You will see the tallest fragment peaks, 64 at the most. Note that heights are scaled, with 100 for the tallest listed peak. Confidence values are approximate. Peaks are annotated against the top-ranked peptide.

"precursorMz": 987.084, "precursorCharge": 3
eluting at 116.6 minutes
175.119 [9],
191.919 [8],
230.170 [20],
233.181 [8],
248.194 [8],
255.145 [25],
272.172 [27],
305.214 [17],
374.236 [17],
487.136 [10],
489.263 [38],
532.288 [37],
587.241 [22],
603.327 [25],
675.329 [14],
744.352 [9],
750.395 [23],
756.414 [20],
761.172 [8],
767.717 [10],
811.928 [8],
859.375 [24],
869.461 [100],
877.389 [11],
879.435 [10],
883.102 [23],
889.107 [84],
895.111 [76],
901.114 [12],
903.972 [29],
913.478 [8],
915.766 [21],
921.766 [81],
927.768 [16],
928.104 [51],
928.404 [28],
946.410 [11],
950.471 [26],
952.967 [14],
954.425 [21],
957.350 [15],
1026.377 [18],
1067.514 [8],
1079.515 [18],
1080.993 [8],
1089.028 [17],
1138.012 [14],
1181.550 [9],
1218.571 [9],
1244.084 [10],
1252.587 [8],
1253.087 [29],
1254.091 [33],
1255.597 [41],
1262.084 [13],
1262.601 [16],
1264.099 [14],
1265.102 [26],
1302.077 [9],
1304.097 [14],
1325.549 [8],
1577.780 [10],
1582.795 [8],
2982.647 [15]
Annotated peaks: 175.119 y1; 255.145 y2-NH3; 272.172 y2; 305.214 tag ion; 489.263 b2-H3PO4; 532.288 y4; 587.241 b2; 603.327 y5; 675.329 b4-H3PO4; 750.395 y6; 756.414 y10(2+); 811.928 y11-H2O(2+); 869.461 y12(2+); 879.435 y7; 903.972 y13-H3PO4(2+); 950.471 y8; 952.967 y13(2+); 954.425 precursor-H3PO4(3+); 957.350 b6-H3PO4; 1079.515 y9; 1138.012 y17-H3PO4(2+)
Candidates: {"[TMTpro]-S[Phospho]DGES[Phospho]DS[Phospho]PEK[TMTpro]EAEFAPYPR": "very high"}
Chemical formula: C106[13C]14H184N25[15N]4O51P3
Theoretical neutral mass: 2958.2260 Da
Bonds covered: 12 of 18
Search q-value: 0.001
Source protein: Amyloid-beta A4 precursor protein-binding family A member 1 (Apba1, B2RUJ5)
Protein's organism: Mus musculus
Residues the ladder does not order: S1-D2, G3-D6, P8-E9, P16-Y17

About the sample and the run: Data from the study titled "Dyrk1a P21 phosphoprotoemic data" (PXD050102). Source organism: Mus musculus. Conditions of this sample: material: whole brain; time: postnatal day 21; extract: phosphopeptide immunoaffinity enrichment. Proteins were digested with trypsin. Fragmentation by HCD; spectra measured on Orbitrap Fusion.